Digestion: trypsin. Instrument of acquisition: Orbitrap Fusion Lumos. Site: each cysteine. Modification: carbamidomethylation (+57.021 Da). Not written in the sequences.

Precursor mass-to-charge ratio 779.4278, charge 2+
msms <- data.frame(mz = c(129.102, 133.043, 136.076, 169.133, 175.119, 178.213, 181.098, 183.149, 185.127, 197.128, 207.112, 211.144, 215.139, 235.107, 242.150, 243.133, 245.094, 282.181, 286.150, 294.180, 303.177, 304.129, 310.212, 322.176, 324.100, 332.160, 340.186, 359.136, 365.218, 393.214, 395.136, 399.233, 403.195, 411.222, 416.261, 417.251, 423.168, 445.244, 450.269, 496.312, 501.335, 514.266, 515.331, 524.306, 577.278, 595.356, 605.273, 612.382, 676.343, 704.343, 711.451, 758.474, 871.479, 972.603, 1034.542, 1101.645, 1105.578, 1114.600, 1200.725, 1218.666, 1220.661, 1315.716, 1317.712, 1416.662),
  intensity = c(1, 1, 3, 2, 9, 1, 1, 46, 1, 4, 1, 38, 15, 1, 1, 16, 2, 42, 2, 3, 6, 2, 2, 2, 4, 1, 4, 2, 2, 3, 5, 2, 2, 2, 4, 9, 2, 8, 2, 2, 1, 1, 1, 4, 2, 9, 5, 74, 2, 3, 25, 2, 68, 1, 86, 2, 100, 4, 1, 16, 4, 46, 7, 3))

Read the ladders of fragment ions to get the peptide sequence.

Precursor m/z 779.4278 at 2+ works out to 1556.841 Da neutral mass.

y ions in order from the C-terminus, measured from water plus a proton (19.018):
y1 175.119: +156.101 = R
y2 303.177: +128.058 = Q
y3 416.261: +113.084 = L/I
y4 515.331: +99.070 = V
y5 612.382: +97.051 = P
y6 711.451: +99.069 = V
y7 871.479: +160.028 = C(+57.02)
y8 1034.542: +163.063 = Y
y9 1105.578: +71.036 = A
y10 1218.666: +113.088 = L/I
y11 1315.716: +97.050 = P
From the last y ion to the intact peptide (MH+): 242.13 = a gap (could be E + L/I, or K + N, in either order)

Beginning at a proton (1.007), read the b ions from the N-terminus:
b2 243.133: +242.126 = a gap (could be E + L/I, or K + N, in either order)
b3 340.186: +97.053 = P
b5 524.306: +184.120 = a gap (could be A + L/I, in either order)

These singly charged ions give only part of the sequence: [gap 242.126]PLAYCVPVLQR. Mass does not tell L from I, so L stands for either.

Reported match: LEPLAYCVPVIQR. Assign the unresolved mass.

LE accounts for the 242.126 gap (calc. 242.127).
Calculated mass 1556.838 Da; observed 1556.841 Da.

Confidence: 0.99
Fragment assignments:
| m/z | ion |
|---|---|
| 133.04 | Imm-C(cam) |
| 136.08 | Imm-Y |
| 169.13 | internal VP-28 |
| 175.12 | y1 |
| 183.15 | internal PL-28 |
| 185.13 | internal LA |
| 197.13 | internal VP |
| 207.11 | internal AY-28 |
| 211.14 | internal PL |
| 215.14 | a2 |
| 235.11 | internal AY |
| 242.15 | internal IQ |
| 243.13 | b2 |
| 282.18 | internal PLA |
| 286.15 | y2-17 |
| 303.18 | y2 |
| 310.21 | internal PVI |
| 322.18 | b3-18 |
| 324.10 | internal YC |
| 340.19 | b3 |
| 395.14 | internal AYC |
| 399.23 | y3-17 |
| 411.22 | internal EPLA |
| 416.26 | y3 |
| 423.17 | internal YCV |
| 445.24 | internal PLAY |
| 496.31 | a5 |
| 515.33 | y4 |
| 524.31 | b5 |
| 595.36 | y5-17 |
| 605.27 | internal PLAYC |
| 612.38 | y5 |
| 704.34 | internal PLAYCV |
| 711.45 | y6 |
| 871.48 | y7 |
| 1034.54 | y8 |
| 1105.58 | y9 |
| 1218.67 | y10 |
| 1315.72 | y11 |